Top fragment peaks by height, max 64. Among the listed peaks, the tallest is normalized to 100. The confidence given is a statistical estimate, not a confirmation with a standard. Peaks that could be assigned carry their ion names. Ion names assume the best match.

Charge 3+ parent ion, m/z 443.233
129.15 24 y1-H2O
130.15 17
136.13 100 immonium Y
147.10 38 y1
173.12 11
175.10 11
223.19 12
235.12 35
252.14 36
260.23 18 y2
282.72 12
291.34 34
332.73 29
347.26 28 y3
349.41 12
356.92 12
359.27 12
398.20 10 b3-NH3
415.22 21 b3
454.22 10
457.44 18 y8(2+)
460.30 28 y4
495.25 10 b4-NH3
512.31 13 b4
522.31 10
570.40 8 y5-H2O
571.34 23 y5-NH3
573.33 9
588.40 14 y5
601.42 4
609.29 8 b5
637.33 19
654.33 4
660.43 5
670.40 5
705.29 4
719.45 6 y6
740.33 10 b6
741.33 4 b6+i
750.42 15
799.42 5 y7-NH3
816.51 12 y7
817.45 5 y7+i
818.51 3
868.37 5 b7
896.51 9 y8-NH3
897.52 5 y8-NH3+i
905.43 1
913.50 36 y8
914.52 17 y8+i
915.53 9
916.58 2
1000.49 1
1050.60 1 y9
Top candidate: YNHPPMQLSLK (99%)
Theoretical neutral mass: 1326.6754 Da
Matched intensity: 59%
Bond coverage: 9 of 10
Protein match: DENN domain-containing protein 2B (Dennd2b, Q924W7)
Residues the ladder does not order: Y1-N2

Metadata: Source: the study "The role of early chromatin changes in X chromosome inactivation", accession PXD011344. The sample was taken from Mus musculus. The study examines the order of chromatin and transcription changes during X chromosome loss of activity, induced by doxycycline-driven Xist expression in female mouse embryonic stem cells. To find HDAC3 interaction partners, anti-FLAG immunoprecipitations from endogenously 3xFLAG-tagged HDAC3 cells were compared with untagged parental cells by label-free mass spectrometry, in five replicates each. Sample conditions: strain: TX1072 female embryonic stem cell line or derived clone; material: embryonic stem cell nuclear extract; extract: anti-FLAG immunoprecipitation, on-bead digest. Proteins were proteolysed with trypsin. Peptides were fragmented with HCD and the spectra were recorded on Orbitrap Fusion. The fragment scans are low resolution (about ±0.5 m/z).